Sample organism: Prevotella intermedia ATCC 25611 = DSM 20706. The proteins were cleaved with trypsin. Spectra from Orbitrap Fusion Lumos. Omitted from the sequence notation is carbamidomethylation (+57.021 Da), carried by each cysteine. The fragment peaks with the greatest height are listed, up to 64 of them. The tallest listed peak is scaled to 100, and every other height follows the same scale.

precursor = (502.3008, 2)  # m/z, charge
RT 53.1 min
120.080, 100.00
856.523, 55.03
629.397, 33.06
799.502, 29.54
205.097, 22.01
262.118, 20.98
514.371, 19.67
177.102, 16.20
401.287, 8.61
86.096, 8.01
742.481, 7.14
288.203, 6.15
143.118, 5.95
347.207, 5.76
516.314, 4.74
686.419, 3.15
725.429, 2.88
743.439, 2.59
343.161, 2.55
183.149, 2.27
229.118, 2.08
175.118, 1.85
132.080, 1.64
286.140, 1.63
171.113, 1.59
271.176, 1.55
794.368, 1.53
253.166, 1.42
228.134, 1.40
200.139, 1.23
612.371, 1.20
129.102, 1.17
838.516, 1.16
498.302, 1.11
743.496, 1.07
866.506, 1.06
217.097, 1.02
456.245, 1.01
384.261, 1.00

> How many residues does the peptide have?
Its length is 9 residues.

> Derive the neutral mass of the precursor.
The calculation (m/z − 1.00728) × 2 returns 1002.587 Da.

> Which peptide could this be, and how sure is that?
1. FGGLDLLRL: firm, 99%

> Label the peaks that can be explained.
- y2, 288.203
- y3, 401.287
- y4, 514.371
- y5, 629.397
- y6, 742.481
- y7, 799.502
- y8, 856.523
- b2, 205.097
- b3, 262.118
- y2-NH3, 271.176
- y3-NH3, 384.261
- y5-NH3, 612.371
- y8-H2O, 838.516
- a2, 177.102
- int GL-CO, 143.118
- int GL, 171.113
- int GGL, 228.134
- int LD, 229.118
- int GLD, 286.140
- int GGLD, 343.161
- int DLLR, 498.302
- L/I immonium, 86.096
- F immonium, 120.080